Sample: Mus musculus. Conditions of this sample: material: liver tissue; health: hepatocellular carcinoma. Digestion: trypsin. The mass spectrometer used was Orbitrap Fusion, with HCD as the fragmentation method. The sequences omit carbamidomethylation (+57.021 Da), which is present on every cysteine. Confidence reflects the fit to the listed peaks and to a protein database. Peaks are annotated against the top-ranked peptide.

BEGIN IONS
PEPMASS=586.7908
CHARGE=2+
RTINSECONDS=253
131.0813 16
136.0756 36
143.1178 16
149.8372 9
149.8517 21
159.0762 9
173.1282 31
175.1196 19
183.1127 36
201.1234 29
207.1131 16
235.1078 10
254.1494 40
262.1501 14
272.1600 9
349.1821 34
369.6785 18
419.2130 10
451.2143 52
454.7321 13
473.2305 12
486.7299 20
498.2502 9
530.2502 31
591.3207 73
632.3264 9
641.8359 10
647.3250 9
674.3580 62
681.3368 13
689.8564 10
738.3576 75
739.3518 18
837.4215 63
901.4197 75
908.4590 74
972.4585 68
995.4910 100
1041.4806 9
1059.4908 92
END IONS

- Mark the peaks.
  175.1196 = y1, 262.1501 = y2, 349.1821 = y3, 591.3207 = y4, 738.3576 = y5, 369.6785 = y5++, 901.4197 = y6, 451.2143 = y6++, 972.4585 = y7, 486.7299 = y7++, 1059.4908 = y8, 530.2502 = y8++, 201.1234 = b2, 272.1600 = b3, 674.3580 = y5-CH4SO, 837.4215 = y6-CH4SO, 419.2130 = y6-CH4SO++, 908.4590 = y7-CH4SO, 454.7321 = y7-CH4SO++, 995.4910 = y8-CH4SO, 1041.4806 = y8-H2O, 498.2502 = y8-CH4SO++, 183.1127 = b2-H2O, 254.1494 = b3-H2O, 173.1282 = a2, 131.0813 = int. SA-CO, 159.0762 = int. SA, 207.1131 = int. AY-CO, 235.1078 = int. AY, 136.0756 = imm. Y

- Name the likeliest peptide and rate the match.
  ISAYM[Oxidation]K[GG]SSR 99%

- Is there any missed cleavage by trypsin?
  No, none.

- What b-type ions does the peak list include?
  b2 and b3.

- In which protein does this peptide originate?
  Glutathione S-transferase Mu 3 (Gstm3, P19639), residues 194 to 202; it is shared, with other genes numbering 1.